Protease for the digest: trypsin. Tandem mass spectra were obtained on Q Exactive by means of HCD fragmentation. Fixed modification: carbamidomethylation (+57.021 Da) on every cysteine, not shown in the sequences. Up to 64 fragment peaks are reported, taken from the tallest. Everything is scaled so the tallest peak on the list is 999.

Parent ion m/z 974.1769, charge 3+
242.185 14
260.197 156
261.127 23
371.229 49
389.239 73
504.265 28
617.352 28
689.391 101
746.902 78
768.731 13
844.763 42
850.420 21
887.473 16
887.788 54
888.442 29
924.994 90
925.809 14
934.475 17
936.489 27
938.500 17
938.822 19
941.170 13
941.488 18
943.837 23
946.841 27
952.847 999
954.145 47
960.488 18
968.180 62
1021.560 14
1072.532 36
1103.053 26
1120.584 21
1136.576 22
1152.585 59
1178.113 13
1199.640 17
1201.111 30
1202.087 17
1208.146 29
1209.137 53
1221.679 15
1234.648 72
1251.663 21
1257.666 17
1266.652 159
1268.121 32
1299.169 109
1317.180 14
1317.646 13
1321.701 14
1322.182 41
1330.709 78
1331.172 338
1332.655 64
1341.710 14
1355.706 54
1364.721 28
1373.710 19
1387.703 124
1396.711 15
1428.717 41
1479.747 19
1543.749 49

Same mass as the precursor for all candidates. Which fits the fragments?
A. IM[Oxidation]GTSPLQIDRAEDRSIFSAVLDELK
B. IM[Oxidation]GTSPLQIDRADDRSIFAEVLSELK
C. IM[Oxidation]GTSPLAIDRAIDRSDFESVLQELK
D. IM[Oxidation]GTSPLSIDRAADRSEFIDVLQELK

Answer: A

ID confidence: secure
Peak identities: 242.185 is y(2)-H2O, 260.197 is y(2), 261.127 is b(2), 371.229 is y(3)-H2O, 389.239 is y(3), 504.265 is y(4), 617.352 is y(5), 689.391 is y(12)^2+, 746.902 is y(13)^2+, 850.420 is b(15)^2+, 887.473 is y(24)^3+, 924.994 is y(16)^2+, 941.488 is b(17)-H2O^2+, 952.847 is parent-CH4SO^3+, 968.180 is parent-H2O^3+, 1021.560 is y(9), 1072.532 is b(10), 1103.053 is b(20)^2+, 1152.585 is b(21)^2+, 1199.640 is y(21)-NH3^2+, 1208.146 is y(21)^2+, 1209.137 is b(22)^2+, 1221.679 is y(11), 1251.663 is y(22)^2+, 1266.652 is b(23)^2+, 1321.701 is y(24)-H2O^2+, 1330.709 is y(24)^2+, 1331.172 is b(24)^2+, 1364.721 is b(13)-CH4SO, 1387.703 is b(25)^2+, 1428.717 is b(13), 1479.747 is b(14)-CH4SO, 1543.749 is b(14)